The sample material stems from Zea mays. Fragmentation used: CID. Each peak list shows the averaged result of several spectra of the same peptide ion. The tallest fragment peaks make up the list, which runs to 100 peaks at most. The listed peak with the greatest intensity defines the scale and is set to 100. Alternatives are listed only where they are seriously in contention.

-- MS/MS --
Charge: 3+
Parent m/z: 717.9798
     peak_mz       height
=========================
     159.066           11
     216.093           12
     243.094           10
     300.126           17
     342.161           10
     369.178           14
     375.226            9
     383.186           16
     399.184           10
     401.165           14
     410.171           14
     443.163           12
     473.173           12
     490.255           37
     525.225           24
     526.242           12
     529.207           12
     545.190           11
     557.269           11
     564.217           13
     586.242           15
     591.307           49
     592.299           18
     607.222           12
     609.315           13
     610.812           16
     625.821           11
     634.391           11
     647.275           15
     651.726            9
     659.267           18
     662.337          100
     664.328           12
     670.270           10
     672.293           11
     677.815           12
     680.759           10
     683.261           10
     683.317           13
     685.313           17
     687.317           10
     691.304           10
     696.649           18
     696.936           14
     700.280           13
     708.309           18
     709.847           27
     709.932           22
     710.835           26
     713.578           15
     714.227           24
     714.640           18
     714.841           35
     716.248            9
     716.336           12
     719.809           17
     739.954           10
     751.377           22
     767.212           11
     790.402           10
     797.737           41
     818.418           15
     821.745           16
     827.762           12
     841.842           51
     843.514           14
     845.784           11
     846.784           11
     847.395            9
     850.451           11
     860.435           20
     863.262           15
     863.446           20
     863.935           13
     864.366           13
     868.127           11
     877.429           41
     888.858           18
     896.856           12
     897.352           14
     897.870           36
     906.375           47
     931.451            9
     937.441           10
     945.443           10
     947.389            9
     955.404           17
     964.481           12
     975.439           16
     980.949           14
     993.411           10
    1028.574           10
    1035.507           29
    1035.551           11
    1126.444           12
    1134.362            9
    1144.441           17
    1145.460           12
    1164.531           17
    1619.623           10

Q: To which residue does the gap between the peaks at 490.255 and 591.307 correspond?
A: Gap of 101.052 observed, consistent with residue mass 101.048 for threonine (T).

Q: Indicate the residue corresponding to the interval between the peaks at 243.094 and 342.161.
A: Delta = 99.067; match: valine (V) (residue mass 99.068).

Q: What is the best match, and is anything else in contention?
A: (ac)-AEVQDGHYDSMSQATDSLR (confident, 99%)

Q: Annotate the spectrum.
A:
243.094	b2
342.161	b3
375.226	y3
473.173	int. DGHY
490.255	y4
529.207	b9++
564.217	b10-NH3++
591.307	y5
662.337	y6
790.402	y7
841.842	y15++
877.429	y8
896.856	y16-H2O++
897.352	y16-NH3++
955.404	y17++
1126.444	b10-H2O
1144.441	b10
1145.460	b10 M+1